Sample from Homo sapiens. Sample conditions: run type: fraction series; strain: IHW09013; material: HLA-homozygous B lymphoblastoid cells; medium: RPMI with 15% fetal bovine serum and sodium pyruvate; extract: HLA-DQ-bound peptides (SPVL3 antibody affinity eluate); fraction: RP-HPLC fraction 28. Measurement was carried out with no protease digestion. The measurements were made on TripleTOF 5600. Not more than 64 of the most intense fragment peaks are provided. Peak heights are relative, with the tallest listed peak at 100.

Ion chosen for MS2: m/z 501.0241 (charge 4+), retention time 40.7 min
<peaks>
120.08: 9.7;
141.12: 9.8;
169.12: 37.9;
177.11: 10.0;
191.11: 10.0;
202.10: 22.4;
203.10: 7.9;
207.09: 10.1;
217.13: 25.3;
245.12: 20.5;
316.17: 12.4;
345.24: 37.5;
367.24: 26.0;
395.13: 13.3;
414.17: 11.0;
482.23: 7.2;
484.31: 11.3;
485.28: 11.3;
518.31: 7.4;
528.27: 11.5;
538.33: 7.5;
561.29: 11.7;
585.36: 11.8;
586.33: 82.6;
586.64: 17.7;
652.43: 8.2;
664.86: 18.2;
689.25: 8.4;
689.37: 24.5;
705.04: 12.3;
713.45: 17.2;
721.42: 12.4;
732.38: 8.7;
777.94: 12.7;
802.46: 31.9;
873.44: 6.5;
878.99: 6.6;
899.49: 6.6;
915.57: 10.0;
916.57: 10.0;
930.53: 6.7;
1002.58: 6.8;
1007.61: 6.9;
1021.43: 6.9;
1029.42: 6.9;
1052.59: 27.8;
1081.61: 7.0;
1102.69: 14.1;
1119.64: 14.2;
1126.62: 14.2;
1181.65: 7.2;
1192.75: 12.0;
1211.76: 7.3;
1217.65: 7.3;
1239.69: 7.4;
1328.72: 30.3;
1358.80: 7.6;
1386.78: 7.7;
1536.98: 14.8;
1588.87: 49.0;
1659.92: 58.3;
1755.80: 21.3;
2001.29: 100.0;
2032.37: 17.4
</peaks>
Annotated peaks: 203.10 (y_2), 561.29 (y_5), 689.37 (y_6), 802.46 (y_7), 915.57 (y_8), 1052.59 (y_9), 1181.65 (y_10), 1328.72 (y_11), 664.86 (y_11^2), 721.42 (y_12^2), 1588.87 (y_13), 1659.92 (y_14), 878.99 (y_15^2), 586.33 (y_15^3), 245.12 (b_2), 518.31 (y_9-NH3^2), 217.13 (a_2), 414.17 (FEH internal), 120.08 (imm F), 916.57 (y_8 iso1)
Rank 1: IMPAFIFEHIIKRMAPS
Probability correct: 0.99
Lower-ranked matches: none
PTMs: none | Mass error: -3.3 ppm | Backbone bonds with an ion: 12 of 16 | Species: Homo sapiens